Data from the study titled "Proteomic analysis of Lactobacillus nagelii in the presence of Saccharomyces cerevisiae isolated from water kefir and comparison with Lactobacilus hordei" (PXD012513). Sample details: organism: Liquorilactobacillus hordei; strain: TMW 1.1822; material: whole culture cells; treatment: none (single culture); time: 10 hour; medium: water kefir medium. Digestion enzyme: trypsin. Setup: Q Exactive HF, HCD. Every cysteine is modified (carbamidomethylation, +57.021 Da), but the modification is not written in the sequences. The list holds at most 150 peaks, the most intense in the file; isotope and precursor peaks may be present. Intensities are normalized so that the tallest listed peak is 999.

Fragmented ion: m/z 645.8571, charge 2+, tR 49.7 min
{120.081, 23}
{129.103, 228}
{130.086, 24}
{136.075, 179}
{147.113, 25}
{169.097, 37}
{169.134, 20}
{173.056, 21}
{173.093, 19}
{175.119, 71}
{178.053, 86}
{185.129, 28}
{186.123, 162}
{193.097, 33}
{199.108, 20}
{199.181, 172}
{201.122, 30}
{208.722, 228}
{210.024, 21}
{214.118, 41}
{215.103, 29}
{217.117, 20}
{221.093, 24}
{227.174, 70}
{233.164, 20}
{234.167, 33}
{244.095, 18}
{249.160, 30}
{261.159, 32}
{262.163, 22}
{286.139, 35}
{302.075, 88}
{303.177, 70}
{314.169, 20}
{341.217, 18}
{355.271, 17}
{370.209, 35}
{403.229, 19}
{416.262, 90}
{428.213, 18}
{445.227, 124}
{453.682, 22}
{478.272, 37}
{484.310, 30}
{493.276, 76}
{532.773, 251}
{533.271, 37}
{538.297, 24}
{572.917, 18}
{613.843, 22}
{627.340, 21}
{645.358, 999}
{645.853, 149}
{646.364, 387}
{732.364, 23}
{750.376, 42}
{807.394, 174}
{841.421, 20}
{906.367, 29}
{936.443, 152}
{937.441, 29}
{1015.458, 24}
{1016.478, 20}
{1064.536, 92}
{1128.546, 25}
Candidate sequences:
- IIKEGPDSYLR [0.99]
Elemental formula: C58H95N15O18 | Error: +1.3 ppm | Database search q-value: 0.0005 | Order not shown by the fragments: P6-D7, S8-L10
Fragment assignments: imm(Y) (136.075) | y1 (175.119) | a2 (199.181) | b2 (227.174) | b3 (355.271) | b4 (484.310) | y9++ (532.773) | y9++ 13C (533.271) | y4 (538.297) | precursor++ (645.853) | y6-H2O (732.364) | y6 (750.376) | y7 (807.394) | y8 (936.443) | y8 13C (937.441) | y9 (1064.536)